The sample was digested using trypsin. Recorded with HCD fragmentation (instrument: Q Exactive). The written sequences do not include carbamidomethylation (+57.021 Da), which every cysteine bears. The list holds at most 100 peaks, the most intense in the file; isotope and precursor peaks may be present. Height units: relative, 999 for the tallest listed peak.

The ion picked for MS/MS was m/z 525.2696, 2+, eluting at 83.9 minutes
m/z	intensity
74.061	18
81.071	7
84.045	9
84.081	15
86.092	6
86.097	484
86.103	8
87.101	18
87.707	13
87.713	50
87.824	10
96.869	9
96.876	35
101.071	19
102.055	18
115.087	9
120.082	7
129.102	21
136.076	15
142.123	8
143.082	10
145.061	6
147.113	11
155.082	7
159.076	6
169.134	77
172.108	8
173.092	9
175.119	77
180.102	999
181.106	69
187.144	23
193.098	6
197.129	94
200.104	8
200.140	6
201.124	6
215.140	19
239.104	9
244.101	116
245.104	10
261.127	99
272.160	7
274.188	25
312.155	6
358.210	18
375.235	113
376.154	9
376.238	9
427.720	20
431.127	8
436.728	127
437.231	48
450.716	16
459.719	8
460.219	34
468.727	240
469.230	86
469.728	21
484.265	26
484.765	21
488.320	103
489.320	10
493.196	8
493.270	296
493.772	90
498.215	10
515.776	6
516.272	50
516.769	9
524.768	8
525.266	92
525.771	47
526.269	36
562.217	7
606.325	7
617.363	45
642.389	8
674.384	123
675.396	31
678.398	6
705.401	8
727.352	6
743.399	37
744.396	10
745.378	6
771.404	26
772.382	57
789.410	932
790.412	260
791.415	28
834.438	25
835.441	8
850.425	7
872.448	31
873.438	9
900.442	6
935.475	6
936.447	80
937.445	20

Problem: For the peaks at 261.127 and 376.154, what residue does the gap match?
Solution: The separation is 115.027, consistent with asparagine (N) with deamidation at residue mass 115.027.

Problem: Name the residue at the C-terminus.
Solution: R, arginine.

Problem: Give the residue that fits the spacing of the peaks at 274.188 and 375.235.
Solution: The peaks are 101.047 apart, matching threonine (T) with residue mass 101.048.

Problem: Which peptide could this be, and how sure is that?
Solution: LM(ox)N(deam)GEITVR [0.99]

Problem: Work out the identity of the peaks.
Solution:
- imm(T), 74.061
- imm(E-H2O), 84.045
- imm(L/I), 86.097
- imm(L/I) isotope, 87.101
- imm(E), 102.055
- y1, 175.119
- int IT-CO, 187.144
- b2-CH4SO, 197.129
- int TV, 201.124
- int IT, 215.140
- b2, 261.127
- y2, 274.188
- b3-CH4SO, 312.155
- y3-NH3, 358.210
- y3, 375.235
- b3, 376.154
- y3 isotope, 376.238
- y8-CH4SO++, 436.728
- y8-CH4SO++ isotope, 437.231
- y8-H2O++, 459.719
- y8-NH3++, 460.219
- y8++, 468.727
- y8++ isotope, 469.230
- y8++ 2nd isotope, 469.728
- y4, 488.320
- y4 isotope, 489.320
- parent-CH4SO++, 493.270
- parent-CH4SO++ isotope, 493.772
- parent++, 525.266
- parent++ isotope, 525.771
- parent++ 2nd isotope, 526.269
- b5, 562.217
- y5, 617.363
- y6, 674.384
- y7-H2O, 771.404
- y7-NH3, 772.382
- y7, 789.410
- y7 isotope, 790.412
- y7 2nd isotope, 791.415
- y8-CH4SO, 872.448
- y8, 936.447
- y8 isotope, 937.445

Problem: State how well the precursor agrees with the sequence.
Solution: Taking 525.2684 as the calculated m/z, the error equals +2.2 ppm.

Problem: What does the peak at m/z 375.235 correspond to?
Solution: m/z 375.235 = y3; the last 3 residues (TVR), charge 1+.

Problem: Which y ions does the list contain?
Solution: y1, y2, y3, y4, y5, y6, y7 and y8.